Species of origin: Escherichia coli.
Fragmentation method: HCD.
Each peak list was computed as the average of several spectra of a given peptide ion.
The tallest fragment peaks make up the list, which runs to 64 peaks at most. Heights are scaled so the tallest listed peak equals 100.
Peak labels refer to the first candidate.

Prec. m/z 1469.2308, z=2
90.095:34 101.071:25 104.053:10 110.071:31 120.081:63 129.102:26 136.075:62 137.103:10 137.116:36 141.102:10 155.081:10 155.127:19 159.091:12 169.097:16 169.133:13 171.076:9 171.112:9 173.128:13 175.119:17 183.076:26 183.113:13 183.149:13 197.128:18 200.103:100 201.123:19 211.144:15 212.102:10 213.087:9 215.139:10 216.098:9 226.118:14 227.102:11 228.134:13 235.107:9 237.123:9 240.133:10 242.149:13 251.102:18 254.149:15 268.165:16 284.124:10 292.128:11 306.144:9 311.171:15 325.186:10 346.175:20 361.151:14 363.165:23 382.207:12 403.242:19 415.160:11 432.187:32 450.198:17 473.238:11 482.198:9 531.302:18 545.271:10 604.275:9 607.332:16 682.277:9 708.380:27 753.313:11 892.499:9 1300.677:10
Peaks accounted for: 101.071 -> imm(Q), 104.053 -> imm(M), 110.071 -> imm(H), 120.081 -> imm(F), 136.075 -> imm(Y), 137.116 -> y1-H2O, 155.127 -> y1, 173.128 -> int. SI-CO, 183.076 -> b2-NH3, 183.113 -> int. SI-H2O, 197.128 -> int. IT-H2O, 200.103 -> b2, 201.123 -> int. SI, 215.139 -> int. IT, 242.149 -> int. IAG, 251.102 -> int. YS, 292.128 -> int. QY, 306.144 -> int. TGF, 361.151 -> int. AGMT, 363.165 -> b3, 403.242 -> y3, 432.187 -> b4-H2O, 450.198 -> b4, 545.271 -> b5-H2O, 607.332 -> y5, 708.380 -> y6, 892.499 -> y8, 1300.677 -> y12
Rank 1: AQYSIAGMTSGVVVGTDHAAEAITGFFTK(+8), 0.90
Chemical formula: C124[13C]6H201N31[15N]2O42S; Calculated mass: 2936.4470 Da; Share of listed intensity explained: 59%; Bonds covered: 9 of 28; Taxon: Escherichia coli; Residues whose order the peaks leave open: A1-Q2, I5-D17, H18-E21, A22-I23, G25-F26, F27-T28